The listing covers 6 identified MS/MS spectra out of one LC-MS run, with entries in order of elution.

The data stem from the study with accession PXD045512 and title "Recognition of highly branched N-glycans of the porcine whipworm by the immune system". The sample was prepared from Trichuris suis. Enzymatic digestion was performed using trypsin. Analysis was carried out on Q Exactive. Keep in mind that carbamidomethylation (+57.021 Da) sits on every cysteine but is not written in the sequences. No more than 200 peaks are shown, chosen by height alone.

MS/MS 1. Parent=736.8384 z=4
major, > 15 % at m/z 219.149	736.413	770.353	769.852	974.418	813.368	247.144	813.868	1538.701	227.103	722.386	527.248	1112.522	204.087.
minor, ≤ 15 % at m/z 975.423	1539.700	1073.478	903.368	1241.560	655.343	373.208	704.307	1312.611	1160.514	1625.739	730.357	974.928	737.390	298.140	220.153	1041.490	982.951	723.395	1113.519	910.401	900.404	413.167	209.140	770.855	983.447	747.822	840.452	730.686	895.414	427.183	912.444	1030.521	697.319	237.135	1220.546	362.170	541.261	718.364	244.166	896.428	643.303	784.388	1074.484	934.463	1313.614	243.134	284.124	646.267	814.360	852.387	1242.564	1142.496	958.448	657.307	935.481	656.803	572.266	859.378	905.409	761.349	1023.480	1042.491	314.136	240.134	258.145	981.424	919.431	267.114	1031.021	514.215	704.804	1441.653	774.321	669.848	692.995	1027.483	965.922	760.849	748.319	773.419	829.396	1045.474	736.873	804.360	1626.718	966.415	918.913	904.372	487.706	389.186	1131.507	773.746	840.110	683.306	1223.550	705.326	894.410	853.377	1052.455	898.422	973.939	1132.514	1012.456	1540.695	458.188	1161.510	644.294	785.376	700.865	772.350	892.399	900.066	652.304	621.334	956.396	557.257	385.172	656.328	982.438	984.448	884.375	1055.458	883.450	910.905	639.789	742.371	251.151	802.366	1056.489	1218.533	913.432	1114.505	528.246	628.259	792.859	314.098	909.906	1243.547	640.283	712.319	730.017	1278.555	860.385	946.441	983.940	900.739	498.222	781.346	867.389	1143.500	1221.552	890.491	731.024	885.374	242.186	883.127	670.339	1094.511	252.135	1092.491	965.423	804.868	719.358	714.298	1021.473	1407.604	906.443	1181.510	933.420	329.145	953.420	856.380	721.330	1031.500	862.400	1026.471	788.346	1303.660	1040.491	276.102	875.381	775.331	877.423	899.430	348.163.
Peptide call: FVDSEGKEGAEAVSPEAEAEQEKHEEL
Reliability: 99%
Runners-up: none in contention
Fragment matches: [(527.248, "y4+"), (655.343, "y5+"), (784.388, "y6+"), (912.444, "y7+"), (1041.490, "y8+"), (1112.522, "y9+"), (1241.560, "y10+"), (1312.611, "y11+"), (656.803, "y11++"), (1441.653, "y12+"), (721.330, "y12++"), (1538.701, "y13+"), (769.852, "y13++"), (1625.739, "y14+"), (813.368, "y14++"), (898.422, "y16++"), (900.066, "y25+++"), (247.144, "b2+"), (362.170, "b3+"), (892.399, "b8+"), (1220.546, "b12+"), (852.387, "b17++"), (895.414, "b25+++"), (243.134, "y2-H2O+"), (1023.480, "y8-H2O+"), (1094.511, "y9-H2O+"), (1223.550, "y10-H2O+"), (712.319, "y12-H2O++"), (760.849, "y13-H2O++"), (761.349, "y13-NH3++"), (804.360, "y14-H2O++"), (875.381, "b8-NH3+"), (1131.507, "b11-H2O+"), (219.149, "a2+"), (227.103, "int. PE"), (240.134, "int. KE-H2O"), (258.145, "int. KE"), (298.140, "int. PEA"), (314.136, "int. SPE"), (329.145, "int. AEQ"), (385.172, "int. SPEA"), (427.183, "int. PEAE"), (458.188, "int. EAEQ"), (498.222, "int. PEAEA"), (220.153, "a2+ isotope"), (657.307, "y11++ isotope"), (770.353, "y13++ isotope"), (770.855, "y13++ 2nd isotope"), (804.868, "y14-H2O++ isotope"), (813.868, "y14++ isotope"), (900.404, "y25+++ isotope"), (900.739, "y25+++ 2nd isotope"), (1042.491, "y8+ isotope"), (1113.519, "y9+ isotope"), (1132.514, "b11-H2O+ isotope"), (1221.552, "b12+ isotope"), (1242.564, "y10+ isotope"), (1313.614, "y11+ isotope"), (1539.700, "y13+ isotope"), (1540.695, "y13+ 2nd isotope")]

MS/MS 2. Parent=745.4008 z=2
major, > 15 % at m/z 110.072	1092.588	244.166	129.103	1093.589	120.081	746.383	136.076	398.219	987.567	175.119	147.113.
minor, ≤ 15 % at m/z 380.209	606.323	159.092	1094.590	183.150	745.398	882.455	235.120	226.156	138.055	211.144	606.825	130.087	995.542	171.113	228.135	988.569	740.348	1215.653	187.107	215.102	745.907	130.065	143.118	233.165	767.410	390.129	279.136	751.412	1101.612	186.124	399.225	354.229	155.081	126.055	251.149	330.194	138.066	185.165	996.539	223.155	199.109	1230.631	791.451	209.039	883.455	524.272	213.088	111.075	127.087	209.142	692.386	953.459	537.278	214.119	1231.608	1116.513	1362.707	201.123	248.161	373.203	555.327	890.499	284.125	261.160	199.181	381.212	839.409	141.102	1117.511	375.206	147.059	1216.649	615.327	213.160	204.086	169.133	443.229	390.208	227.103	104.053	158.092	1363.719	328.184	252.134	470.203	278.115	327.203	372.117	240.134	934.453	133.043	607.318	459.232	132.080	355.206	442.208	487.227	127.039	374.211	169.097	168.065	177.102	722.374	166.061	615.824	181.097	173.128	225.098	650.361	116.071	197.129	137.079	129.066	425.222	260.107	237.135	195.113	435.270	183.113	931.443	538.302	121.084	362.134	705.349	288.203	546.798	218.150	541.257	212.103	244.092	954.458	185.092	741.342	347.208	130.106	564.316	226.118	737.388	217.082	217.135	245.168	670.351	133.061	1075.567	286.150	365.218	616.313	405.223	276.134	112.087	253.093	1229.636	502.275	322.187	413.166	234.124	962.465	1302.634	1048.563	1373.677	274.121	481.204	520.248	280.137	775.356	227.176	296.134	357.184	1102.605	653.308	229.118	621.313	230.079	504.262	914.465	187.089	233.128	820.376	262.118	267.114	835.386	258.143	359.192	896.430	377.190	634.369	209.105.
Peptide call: FLHPLMTIYAQR
Reliability: 99%
Runners-up: none in contention
Fragment matches: [(175.119, "y1+"), (374.211, "y3+"), (537.278, "y4+"), (650.361, "y5+"), (751.412, "y6+"), (882.455, "y7+"), (995.542, "y8+"), (1092.588, "y9+"), (546.798, "y9++"), (1229.636, "y10+"), (615.327, "y10++"), (261.160, "b2+"), (398.219, "b3+"), (158.092, "y1-NH3+"), (286.150, "y2-NH3+"), (520.248, "y4-NH3+"), (1075.567, "y9-NH3+"), (606.323, "y10-H2O++"), (380.209, "b3-H2O+"), (233.165, "a2+"), (183.150, "int. PL-CO"), (211.144, "int. PL"), (223.155, "int. LH-CO"), (235.120, "int. HP"), (251.149, "int. LH"), (443.229, "int. PLMT"), (104.053, "Imm-M"), (110.072, "Imm-H"), (112.087, "Imm-R-NH3"), (120.081, "Imm-F"), (136.076, "Imm-Y"), (111.075, "Imm-H isotope"), (121.084, "Imm-F isotope"), (137.079, "Imm-Y isotope"), (381.212, "b3-H2O+ isotope"), (399.225, "b3+ isotope"), (606.825, "y10-H2O++ isotope"), (615.824, "y10++ isotope"), (883.455, "y7+ isotope"), (996.539, "y8+ isotope"), (1093.589, "y9+ isotope"), (1094.590, "y9+ 2nd isotope")]

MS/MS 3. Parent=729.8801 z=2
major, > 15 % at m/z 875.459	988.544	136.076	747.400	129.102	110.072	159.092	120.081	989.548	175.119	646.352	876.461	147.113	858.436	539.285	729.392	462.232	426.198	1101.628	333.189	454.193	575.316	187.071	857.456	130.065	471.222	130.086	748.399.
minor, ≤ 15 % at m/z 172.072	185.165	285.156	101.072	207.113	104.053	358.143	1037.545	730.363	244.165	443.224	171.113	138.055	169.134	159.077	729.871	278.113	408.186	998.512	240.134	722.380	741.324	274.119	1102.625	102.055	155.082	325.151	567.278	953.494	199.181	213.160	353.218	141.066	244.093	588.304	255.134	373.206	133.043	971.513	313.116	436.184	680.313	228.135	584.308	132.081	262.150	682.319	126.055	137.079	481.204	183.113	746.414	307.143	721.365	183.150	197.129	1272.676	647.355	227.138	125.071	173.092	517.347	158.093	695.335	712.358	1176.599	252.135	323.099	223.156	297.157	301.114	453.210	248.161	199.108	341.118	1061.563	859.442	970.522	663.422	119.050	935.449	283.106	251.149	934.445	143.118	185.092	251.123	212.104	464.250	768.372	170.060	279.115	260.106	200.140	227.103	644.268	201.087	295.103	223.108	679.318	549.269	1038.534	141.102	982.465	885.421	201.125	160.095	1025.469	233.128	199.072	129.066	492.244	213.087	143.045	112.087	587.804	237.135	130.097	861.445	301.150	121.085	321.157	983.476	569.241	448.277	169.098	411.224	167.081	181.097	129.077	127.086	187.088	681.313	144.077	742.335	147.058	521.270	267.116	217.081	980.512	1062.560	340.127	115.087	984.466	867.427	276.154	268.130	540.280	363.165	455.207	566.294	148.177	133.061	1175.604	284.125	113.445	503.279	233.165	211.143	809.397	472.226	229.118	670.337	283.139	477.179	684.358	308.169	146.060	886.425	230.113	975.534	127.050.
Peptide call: GEGNLLQTAIEASR
Reliability: 99%
Runners-up: none in contention
Fragment matches: [(175.119, "y1+"), (262.150, "y2+"), (333.189, "y3+"), (462.232, "y4+"), (575.316, "y5+"), (646.352, "y6+"), (747.400, "y7+"), (875.459, "y8+"), (988.544, "y9+"), (1101.628, "y10+"), (187.071, "b2+"), (244.093, "b3+"), (471.222, "b5+"), (584.308, "b6+"), (712.358, "b7+"), (158.093, "y1-NH3+"), (857.456, "y8-H2O+"), (858.436, "y8-NH3+"), (971.513, "y9-NH3+"), (340.127, "b4-H2O+"), (453.210, "b5-H2O+"), (454.193, "b5-NH3+"), (566.294, "b6-H2O+"), (567.278, "b6-NH3+"), (695.335, "b7-NH3+"), (867.427, "b9-NH3+"), (980.512, "b10-NH3+"), (159.077, "a2+"), (443.224, "a5+"), (721.365, "p-NH3++"), (155.082, "int. TA-H2O"), (173.092, "int. TA"), (200.140, "int. NL-CO"), (201.087, "int. EA"), (212.104, "int. QT-H2O"), (228.135, "int. NL"), (230.113, "int. QT"), (283.106, "int. EGN-H2O"), (283.139, "int. QTA-H2O"), (285.156, "int. GNL"), (301.114, "int. EGN"), (301.150, "int. QTA"), (101.072, "Imm-Q"), (102.055, "Imm-E"), (112.087, "Imm-R-NH3"), (472.226, "b5+ isotope"), (647.355, "y6+ isotope"), (748.399, "y7+ isotope"), (859.442, "y8-NH3+ isotope"), (876.461, "y8+ isotope"), (989.548, "y9+ isotope"), (1102.625, "y10+ isotope")]
Probably mixed in: NGWLVYNYNSLDNDTLKR, 3+, precursor 729.03. Ions: b2+ 172.072, y4+ 517.347, y6+ 746.414, y7+ 861.445, y9+ 1061.563, y10+ 1175.604

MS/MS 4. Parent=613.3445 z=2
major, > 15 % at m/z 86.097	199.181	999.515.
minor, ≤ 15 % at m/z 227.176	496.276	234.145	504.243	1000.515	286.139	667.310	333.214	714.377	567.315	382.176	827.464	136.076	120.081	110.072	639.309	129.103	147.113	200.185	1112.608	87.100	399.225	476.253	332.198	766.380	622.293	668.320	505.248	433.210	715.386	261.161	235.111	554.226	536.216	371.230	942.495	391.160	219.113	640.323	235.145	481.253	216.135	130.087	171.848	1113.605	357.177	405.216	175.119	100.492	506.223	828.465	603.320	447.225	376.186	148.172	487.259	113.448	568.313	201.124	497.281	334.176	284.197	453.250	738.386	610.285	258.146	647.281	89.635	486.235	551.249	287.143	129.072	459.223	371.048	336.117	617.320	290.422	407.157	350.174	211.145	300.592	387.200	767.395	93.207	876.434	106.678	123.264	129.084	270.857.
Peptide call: IIGDIFAYVSK
Reliability: 99%
Runners-up: none in contention
Fragment matches: [(147.113, "y1+"), (234.145, "y2+"), (333.214, "y3+"), (496.276, "y4+"), (567.315, "y5+"), (714.377, "y6+"), (827.464, "y7+"), (942.495, "y8+"), (999.515, "y9+"), (1112.608, "y10+"), (227.176, "b2+"), (284.197, "b3+"), (399.225, "b4+"), (129.103, "y1-H2O+"), (130.087, "y1-NH3+"), (216.135, "y2-H2O+"), (199.181, "a2+"), (371.230, "a4+"), (219.113, "int. FA"), (261.161, "int. IF"), (286.139, "int. IGD"), (332.198, "int. IFA"), (334.176, "int. AYV"), (350.174, "int. YVS"), (376.186, "int. DIF"), (382.176, "int. FAY"), (433.210, "int. GDIF"), (447.225, "int. DIFA"), (86.097, "Imm-L/I"), (120.081, "Imm-F"), (136.076, "Imm-Y"), (87.100, "Imm-L/I isotope"), (200.185, "a2+ isotope"), (287.143, "int. IGD isotope"), (497.281, "y4+ isotope"), (568.313, "y5+ isotope"), (715.386, "y6+ isotope"), (828.465, "y7+ isotope"), (1000.515, "y9+ isotope"), (1113.605, "y10+ isotope")]

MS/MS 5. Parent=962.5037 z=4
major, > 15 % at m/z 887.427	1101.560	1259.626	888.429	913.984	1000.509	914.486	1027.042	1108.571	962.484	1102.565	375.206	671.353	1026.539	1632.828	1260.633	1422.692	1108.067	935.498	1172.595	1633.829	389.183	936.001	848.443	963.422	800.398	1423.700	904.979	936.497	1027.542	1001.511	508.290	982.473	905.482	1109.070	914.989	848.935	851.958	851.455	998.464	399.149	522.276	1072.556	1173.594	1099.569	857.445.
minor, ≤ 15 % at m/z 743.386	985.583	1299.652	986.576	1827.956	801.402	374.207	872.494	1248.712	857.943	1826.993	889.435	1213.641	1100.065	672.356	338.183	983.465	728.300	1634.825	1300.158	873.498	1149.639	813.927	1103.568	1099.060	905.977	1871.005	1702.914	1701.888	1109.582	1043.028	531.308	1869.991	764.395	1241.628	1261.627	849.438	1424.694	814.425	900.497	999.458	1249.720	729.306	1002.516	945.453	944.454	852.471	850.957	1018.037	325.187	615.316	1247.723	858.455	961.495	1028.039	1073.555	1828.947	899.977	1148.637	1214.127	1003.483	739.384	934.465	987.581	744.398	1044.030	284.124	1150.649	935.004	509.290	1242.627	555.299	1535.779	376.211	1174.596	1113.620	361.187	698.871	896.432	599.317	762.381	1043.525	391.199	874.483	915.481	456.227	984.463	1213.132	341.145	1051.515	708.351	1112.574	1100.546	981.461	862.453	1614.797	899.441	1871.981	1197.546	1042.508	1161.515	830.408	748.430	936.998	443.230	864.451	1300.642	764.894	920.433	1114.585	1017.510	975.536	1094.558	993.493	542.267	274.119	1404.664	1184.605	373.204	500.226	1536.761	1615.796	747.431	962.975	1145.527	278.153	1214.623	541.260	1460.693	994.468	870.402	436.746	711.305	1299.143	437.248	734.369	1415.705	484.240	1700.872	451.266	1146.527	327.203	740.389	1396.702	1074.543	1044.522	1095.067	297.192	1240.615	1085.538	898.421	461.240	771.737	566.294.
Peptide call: LFNRPDSGGKPAGVMVSIPQYPLYSATISEYGIYR
Reliability: 90%
Runners-up: none in contention
Fragment matches: [(338.183, "y2+"), (451.266, "y3+"), (508.290, "y4+"), (671.353, "y5+"), (800.398, "y6+"), (1000.509, "y8+"), (1101.560, "y9+"), (1172.595, "y10+"), (1259.626, "y11+"), (1422.692, "y12+"), (1535.779, "y13+"), (1632.828, "y14+"), (375.206, "b3+"), (531.308, "b4+"), (743.386, "b6+"), (830.408, "b7+"), (887.427, "b8+"), (944.454, "b9+"), (1072.556, "b10+"), (698.871, "b14++"), (764.395, "b15++"), (813.927, "b16++"), (857.445, "b17++"), (913.984, "b18++"), (1026.539, "b20++"), (1108.067, "b21++"), (1213.132, "b23++"), (1241.628, "y11-H2O+"), (1404.664, "y12-H2O+"), (1614.797, "y14-H2O+"), (870.402, "b8-NH3+"), (848.443, "b17-H2O++"), (904.979, "b18-H2O++"), (1018.037, "b20-NH3++"), (1099.060, "b21-H2O++"), (1415.705, "b27-NH3++"), (297.192, "int. KPA"), (325.187, "int. PAGV"), (374.207, "int. YPL"), (389.183, "int. PQY"), (456.227, "int. PAGVM"), (461.240, "int. PLYS"), (555.299, "int. PAGVMV"), (599.317, "int. PQYPL"), (762.381, "int. PQYPLY"), (376.211, "b3+ isotope"), (509.290, "y4+ isotope"), (672.356, "y5+ isotope"), (764.894, "b15++ isotope"), (801.402, "y6+ isotope"), (814.425, "b16++ isotope"), (857.943, "b17++ isotope"), (888.429, "b8+ isotope"), (889.435, "b8+ 2nd isotope"), (905.482, "b18-H2O++ isotope"), (905.977, "b18-H2O++ 2nd isotope"), (914.486, "b18++ isotope"), (914.989, "b18++ 2nd isotope"), (945.453, "b9+ isotope"), (1001.511, "y8+ isotope"), (1002.516, "y8+ 2nd isotope"), (1027.042, "b20++ isotope"), (1027.542, "b20++ 2nd isotope"), (1028.039, "b20++ 3rd isotope"), (1073.555, "b10+ isotope"), (1099.569, "b21-H2O++ isotope"), (1100.065, "b21-H2O++ 2nd isotope"), (1102.565, "y9+ isotope"), (1103.568, "y9+ 2nd isotope"), (1108.571, "b21++ isotope"), (1109.070, "b21++ 2nd isotope"), (1173.594, "y10+ isotope"), (1174.596, "y10+ 2nd isotope"), (1213.641, "b23++ isotope"), (1242.627, "y11-H2O+ isotope"), (1260.633, "y11+ isotope"), (1261.627, "y11+ 2nd isotope"), (1423.700, "y12+ isotope"), (1424.694, "y12+ 2nd isotope"), (1615.796, "y14-H2O+ isotope"), (1633.829, "y14+ isotope"), (1634.825, "y14+ 2nd isotope")]

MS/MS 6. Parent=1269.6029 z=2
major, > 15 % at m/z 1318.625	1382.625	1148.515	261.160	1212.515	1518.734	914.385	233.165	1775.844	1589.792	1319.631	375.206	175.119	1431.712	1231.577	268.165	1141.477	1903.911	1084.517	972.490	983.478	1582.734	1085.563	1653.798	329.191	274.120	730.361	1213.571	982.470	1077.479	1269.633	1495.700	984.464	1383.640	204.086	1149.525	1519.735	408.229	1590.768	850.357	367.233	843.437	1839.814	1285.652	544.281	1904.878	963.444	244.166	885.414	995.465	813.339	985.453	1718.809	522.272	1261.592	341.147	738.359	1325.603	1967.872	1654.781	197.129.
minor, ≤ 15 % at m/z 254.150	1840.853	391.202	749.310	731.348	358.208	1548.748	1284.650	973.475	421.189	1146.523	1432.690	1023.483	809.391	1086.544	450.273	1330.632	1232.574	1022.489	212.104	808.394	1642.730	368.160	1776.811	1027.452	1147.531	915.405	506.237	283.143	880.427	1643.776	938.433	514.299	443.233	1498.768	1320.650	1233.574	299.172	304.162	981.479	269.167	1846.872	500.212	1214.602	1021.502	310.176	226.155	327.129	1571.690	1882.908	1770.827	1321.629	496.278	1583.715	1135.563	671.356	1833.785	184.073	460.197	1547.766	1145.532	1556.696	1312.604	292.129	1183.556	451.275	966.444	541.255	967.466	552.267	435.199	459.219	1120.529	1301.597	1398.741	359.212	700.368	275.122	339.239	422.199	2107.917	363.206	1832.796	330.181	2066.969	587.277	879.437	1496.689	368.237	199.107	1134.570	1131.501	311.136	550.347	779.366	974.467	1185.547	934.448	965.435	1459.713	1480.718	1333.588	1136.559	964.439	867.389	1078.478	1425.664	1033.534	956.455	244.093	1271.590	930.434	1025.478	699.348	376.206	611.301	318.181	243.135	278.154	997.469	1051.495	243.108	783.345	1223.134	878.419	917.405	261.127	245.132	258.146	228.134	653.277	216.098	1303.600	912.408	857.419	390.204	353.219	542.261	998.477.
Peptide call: FLFYGAGEASIGIANLTCM[+15.9949]AMER
Reliability: 85%
Runners-up: FLFYGAGEASIGIANLTCMAM[+15.9949]ER (prob. 5%)
Positional isomers that this scan does not fully resolve.
Fragment matches (best match): [(175.119, "y1+"), (304.162, "y2+"), (435.199, "y3+"), (506.237, "y4+"), (653.277, "y5+"), (1027.452, "y8+"), (1141.477, "y9+"), (1212.515, "y10+"), (1325.603, "y11+"), (1382.625, "y12+"), (1495.700, "y13+"), (1582.734, "y14+"), (1653.798, "y15+"), (1839.814, "y17+"), (1967.872, "y19+"), (984.464, "y19++"), (261.160, "b2+"), (408.229, "b3+"), (699.348, "b6+"), (885.414, "b8+"), (956.455, "b9+"), (1213.571, "b12+"), (749.310, "y6-CH4SO+"), (850.357, "y7-CH4SO+"), (963.444, "y8-CH4SO+"), (1077.479, "y9-CH4SO+"), (1148.515, "y10-CH4SO+"), (1318.625, "y12-CH4SO+"), (1431.712, "y13-CH4SO+"), (1518.734, "y14-CH4SO+"), (1718.809, "y16-CH4SO+"), (1775.844, "y17-CH4SO+"), (1846.872, "y18-CH4SO+"), (1903.911, "y19-CH4SO+"), (2066.969, "y20-CH4SO+"), (738.359, "b7-H2O+"), (938.433, "b9-H2O+"), (1025.478, "b10-H2O+"), (233.165, "a2+"), (671.356, "a6+"), (857.419, "a8+"), (258.146, "int. SIG"), (292.129, "int. YGA"), (299.172, "int. IAN"), (368.160, "int. FYG"), (1078.478, "y9-CH4SO+ isotope"), (1149.525, "y10-CH4SO+ isotope"), (1319.631, "y12-CH4SO+ isotope"), (1383.640, "y12+ isotope"), (1519.735, "y14-CH4SO+ isotope")]